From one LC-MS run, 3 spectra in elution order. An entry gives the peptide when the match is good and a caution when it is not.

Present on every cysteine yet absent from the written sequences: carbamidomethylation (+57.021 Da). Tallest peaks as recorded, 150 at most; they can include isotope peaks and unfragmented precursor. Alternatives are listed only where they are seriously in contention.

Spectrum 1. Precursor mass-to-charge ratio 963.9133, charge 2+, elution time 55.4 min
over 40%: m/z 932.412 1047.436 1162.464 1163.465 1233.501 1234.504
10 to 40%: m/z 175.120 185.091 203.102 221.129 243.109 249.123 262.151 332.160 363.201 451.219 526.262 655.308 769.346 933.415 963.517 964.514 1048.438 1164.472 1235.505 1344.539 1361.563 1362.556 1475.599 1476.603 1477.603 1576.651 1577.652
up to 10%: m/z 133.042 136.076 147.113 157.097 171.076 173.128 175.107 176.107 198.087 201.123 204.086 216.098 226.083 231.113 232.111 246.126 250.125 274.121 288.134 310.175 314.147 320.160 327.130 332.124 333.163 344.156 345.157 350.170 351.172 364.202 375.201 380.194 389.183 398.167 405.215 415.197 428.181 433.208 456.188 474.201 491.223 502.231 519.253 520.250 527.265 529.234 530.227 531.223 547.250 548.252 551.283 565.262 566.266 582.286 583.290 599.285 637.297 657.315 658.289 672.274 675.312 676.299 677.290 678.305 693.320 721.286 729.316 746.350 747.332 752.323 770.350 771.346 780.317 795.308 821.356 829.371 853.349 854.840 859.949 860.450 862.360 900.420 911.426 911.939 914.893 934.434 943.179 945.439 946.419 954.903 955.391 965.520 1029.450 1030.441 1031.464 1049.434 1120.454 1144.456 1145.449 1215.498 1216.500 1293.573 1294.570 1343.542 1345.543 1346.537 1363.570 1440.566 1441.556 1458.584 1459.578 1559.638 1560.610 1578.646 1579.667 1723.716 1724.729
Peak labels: 175.12 -> y1 +R | 262.15 -> y2 +S | 363.20 -> y3 +T | 526.26 -> y4 +Y | 655.31 -> y5 +E | 769.35 -> y6 +N | 932.41 -> y7 +Y | 1047.44 -> y8 +D | 1162.46 -> y9 +D | 1233.50 -> y10 +A | 1361.56 -> y11 +Q | 1475.60 -> y12 +N | 1576.65 -> y13 +T | 1723.72 -> y14 +F | 862.36 -> y14^2 | 203.10 -> b2 +TT | 350.17 -> b3 +F | 451.22 -> b4 +T | 565.26 -> b5 +N | 693.32 -> b6 +Q | 637.30 -> y5-H2O | 752.32 -> y6-NH3 | 1144.46 -> y9-H2O | 1215.50 -> y10-H2O | 1343.54 -> y11-H2O | 1344.54 -> y11-NH3 | 672.27 -> y11-H2O^2 | 1458.58 -> y12-NH3 | 1559.64 -> y13-NH3 | 780.32 -> y13-NH3^2 | 185.09 -> b2-H2O | 332.16 -> b3-H2O | 433.21 -> b4-H2O | 547.25 -> b5-H2O | 675.31 -> b6-H2O | 676.30 -> b6-NH3 | 746.35 -> b7-H2O | 747.33 -> b7-NH3 | 175.11 -> a2 | 954.90 -> parent-NH3^2 | 198.09 -> int. TN-H2O | 216.10 -> int. TN | 221.13 -> int. TF-CO | 231.11 -> int. TF-H2O | 243.11 -> int. NQ | 249.12 -> int. TF | 314.15 -> int. NQA | 344.16 -> int. TNQ | 415.20 -> int. TNQA | 491.22 -> int. FTNQ | 136.08 -> imm(Y) | 250.13 -> int. TF 13C | 333.16 -> b3-H2O 13C | 351.17 -> b3 13C | 364.20 -> y3 13C | 527.27 -> y4 13C | 548.25 -> b5-H2O 13C | 566.27 -> b5 13C | 770.35 -> y6 13C | 933.42 -> y7 13C | 1048.44 -> y8 13C | 1049.43 -> y8 13C2 | 1163.47 -> y9 13C | 1164.47 -> y9 13C2 | 1216.50 -> y10-H2O 13C | 1234.50 -> y10 13C | 1235.51 -> y10 13C2 | 1345.54 -> y11-NH3 13C | 1346.54 -> y11-NH3 13C2 | 1362.56 -> y11 13C | 1363.57 -> y11 13C2 | 1459.58 -> y12-NH3 13C | 1476.60 -> y12 13C | 1477.60 -> y12 13C2 | 1577.65 -> y13 13C | 1578.65 -> y13 13C2 | 1724.73 -> y14 13C
Best hit: TTFTNQADDYNEYTSR as its M+1 isotope
Chance of being right: 99%
Molecular formula: C81H116N22O33 | Source protein: Ankyrin repeat protein 1 (GL50803_0017096, A8BPH5) | Protein positions: 656-671 | Neutral mass: 1925.812 Da (M+1 peak) | Order not shown by the fragments: none

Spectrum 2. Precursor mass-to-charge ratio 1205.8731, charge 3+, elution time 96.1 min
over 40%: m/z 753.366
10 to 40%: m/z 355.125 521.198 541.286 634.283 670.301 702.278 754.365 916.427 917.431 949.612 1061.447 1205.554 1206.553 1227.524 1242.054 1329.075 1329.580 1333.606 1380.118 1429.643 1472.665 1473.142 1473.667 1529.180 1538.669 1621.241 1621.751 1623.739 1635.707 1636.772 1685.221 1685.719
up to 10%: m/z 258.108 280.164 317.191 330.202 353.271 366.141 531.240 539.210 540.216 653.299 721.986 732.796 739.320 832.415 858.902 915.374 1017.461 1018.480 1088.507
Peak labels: 317.19 -> y3 +AAR | 541.29 -> y5 +SH | 753.37 -> y7 +PD | 916.43 -> y8 +Y | 1017.46 -> y9 +T | 1088.51 -> y10 +A | 1333.61 -> y12 +MN | 1242.05 -> y23^2 | 1329.08 -> y25^2 +SS | 1472.67 -> y28^2 +STV | 1529.18 -> y29^2 +L | 1621.24 -> y31^2 +PS | 258.11 -> b2 +EQ | 670.30 -> b6 | 355.13 -> b3-H2O | 539.21 -> b5-H2O | 739.32 -> b7-H2O | 540.22 -> b5-H2O 13C | 754.37 -> y7 13C | 917.43 -> y8 13C | 1329.58 -> y25^2 13C | 1621.75 -> y31^2 13C
Best hit: EQDPSLSTVSSTAGISEEFN[Deamidated]EAMNATYPDSHAAR as its M+2 isotope
Chance of being right: 75%
Also possible: EQDPSLSTVSSTAGISEEFNEAMN[Deamidated]ATYPDSHAAR as its M+2 isotope (confidence 15%)
Source protein: RNA helicase (GL50803_0015048, A8BQW1) | Protein positions: 425-458 | Neutral mass: 3614.597 Da (M+2 peak)

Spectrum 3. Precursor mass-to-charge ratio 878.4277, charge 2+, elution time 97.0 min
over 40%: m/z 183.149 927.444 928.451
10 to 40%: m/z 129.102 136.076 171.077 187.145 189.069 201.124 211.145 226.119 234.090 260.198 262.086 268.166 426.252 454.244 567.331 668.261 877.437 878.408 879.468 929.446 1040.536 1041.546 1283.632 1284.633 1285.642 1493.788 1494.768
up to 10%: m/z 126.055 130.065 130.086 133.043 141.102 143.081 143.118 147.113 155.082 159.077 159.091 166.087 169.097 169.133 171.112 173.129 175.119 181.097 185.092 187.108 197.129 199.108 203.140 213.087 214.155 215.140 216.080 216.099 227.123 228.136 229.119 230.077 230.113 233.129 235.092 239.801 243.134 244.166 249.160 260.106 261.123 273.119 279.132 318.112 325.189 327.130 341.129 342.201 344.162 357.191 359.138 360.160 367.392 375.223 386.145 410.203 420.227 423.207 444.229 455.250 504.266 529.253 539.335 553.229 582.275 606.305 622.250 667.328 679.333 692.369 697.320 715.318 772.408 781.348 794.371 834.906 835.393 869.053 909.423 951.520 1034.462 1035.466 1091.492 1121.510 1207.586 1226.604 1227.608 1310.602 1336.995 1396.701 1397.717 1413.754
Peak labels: 147.11 -> y1 +K | 260.20 -> y2 +L | 375.22 -> y3 +D | 504.27 -> y4 +E | 667.33 -> y5 +Y | 927.44 -> y7 +PY | 1040.54 -> y8 +I | 1226.60 -> y9 +W | 1283.63 -> y10 +G | 1396.70 -> y11 +I | 1493.79 -> y12 +P | 262.09 -> b2 +CT | 359.14 -> b3 +P | 529.25 -> b5 +IG | 715.32 -> b6 +W | 129.10 -> y1-H2O | 130.09 -> y1-NH3 | 909.42 -> y7-H2O | 341.13 -> b3-H2O | 697.32 -> b6-H2O | 133.04 -> a1 | 234.09 -> a2 | 143.12 -> int. IG-CO | 171.11 -> int. IG | 181.10 -> int. TP-H2O | 183.15 -> int. PI-CO | 199.11 -> int. TP | 201.12 -> int. DL-CO | 211.15 -> int. PI | 229.12 -> int. DL | 233.13 -> int. PY-CO | 261.12 -> int. PY | 268.17 -> int. PIG | 357.19 -> int. IGW | 454.24 -> int. PIGW | 553.23 -> int. PYYE | 567.33 -> int. PIGWI | 668.26 -> int. PYYED | 136.08 -> imm(Y) | 159.09 -> imm(W) | 235.09 -> a2 13C | 455.25 -> int. PIGW 13C | 928.45 -> y7 13C | 929.45 -> y7 13C2 | 1041.55 -> y8 13C | 1227.61 -> y9 13C | 1284.63 -> y10 13C | 1285.64 -> y10 13C2
Best hit: CTPIGWIPYYEDLK as its M+1 isotope
Chance of being right: 99%
Molecular formula: C83H119N17O23S | Source protein: phosphoenolpyruvate carboxykinase (GTP) (GL50803_0010623, A8B1Z3) | Protein positions: 551-564 | Neutral mass: 1754.841 Da (M+1 peak) | Order not shown by the fragments: C1-T2, P8-Y9

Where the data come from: The biological source of the sample is Giardia lamblia ATCC 50803. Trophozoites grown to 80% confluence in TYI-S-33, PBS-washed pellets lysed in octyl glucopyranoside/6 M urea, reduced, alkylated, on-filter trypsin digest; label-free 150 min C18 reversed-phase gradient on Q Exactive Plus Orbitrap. The sample: material: trophozoite cells; medium: TYI-S-33; strain: WB-C6; genotype: parental, metronidazole sensitive. Proteins were subjected to digestion with trypsin. Precursors were fragmented using HCD; instrument: Q Exactive Plus.